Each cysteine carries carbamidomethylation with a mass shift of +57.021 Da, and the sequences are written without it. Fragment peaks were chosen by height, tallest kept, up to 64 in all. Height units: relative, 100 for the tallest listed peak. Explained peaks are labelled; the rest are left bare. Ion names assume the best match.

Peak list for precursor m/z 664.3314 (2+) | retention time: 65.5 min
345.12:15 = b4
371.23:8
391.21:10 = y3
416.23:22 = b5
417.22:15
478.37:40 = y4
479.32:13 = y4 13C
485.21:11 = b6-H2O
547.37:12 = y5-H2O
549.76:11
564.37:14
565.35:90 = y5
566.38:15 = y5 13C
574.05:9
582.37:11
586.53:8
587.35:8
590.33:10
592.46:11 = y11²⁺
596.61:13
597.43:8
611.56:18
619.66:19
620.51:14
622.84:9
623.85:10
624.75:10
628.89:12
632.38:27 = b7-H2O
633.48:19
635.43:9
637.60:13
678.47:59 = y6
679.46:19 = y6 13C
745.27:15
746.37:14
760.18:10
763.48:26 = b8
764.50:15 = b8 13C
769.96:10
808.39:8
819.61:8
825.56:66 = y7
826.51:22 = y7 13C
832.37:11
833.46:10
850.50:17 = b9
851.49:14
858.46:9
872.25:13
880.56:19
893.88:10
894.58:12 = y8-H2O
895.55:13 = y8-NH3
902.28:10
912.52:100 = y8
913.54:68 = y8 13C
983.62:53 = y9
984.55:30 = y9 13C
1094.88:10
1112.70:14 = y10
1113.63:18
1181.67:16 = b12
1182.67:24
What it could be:
- SGAEASFLSSMIK [0.99]
Modifications: none
Formula: C57H94N14O20S
Mass error: -0.5 ppm
Matched intensity: 63%
Bond coverage: 10 of 12
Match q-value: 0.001
Observed mass: 1326.648 Da
Cleavage: one end was not made by the enzyme
Residues the ladder does not order: S1-G2, M11-I12

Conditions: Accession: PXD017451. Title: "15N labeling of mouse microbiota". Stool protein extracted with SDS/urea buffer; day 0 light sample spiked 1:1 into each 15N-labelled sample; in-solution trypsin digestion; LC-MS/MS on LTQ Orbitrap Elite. Conditions of this sample: organism: Mus musculus gut microbiota; material: stool; treatment: 15N-labelled diet; mixture: labelled sample plus unlabelled day 0 reference. Proteolytic enzyme: trypsin. Recorded with CID fragmentation (instrument: LTQ Orbitrap Elite). Low-resolution MS/MS; allow 0.5 m/z on fragment masses.